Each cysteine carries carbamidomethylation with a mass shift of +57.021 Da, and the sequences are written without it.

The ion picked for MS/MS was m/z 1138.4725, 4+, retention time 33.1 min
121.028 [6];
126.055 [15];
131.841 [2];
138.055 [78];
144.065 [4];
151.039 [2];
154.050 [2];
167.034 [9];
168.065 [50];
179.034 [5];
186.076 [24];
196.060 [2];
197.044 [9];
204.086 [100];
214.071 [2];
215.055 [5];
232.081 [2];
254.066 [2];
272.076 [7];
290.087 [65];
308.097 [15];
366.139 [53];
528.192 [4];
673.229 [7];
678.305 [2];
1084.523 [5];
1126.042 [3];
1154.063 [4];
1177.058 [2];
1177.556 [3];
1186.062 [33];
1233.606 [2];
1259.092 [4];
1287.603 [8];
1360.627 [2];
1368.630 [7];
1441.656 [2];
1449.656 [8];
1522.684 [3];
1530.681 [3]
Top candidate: none found

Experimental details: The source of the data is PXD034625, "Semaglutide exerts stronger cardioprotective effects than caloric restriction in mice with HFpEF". Species sampled: Mus musculus. Sample details: material: blood plasma. Digest: trypsin. Fragmentation by HCD.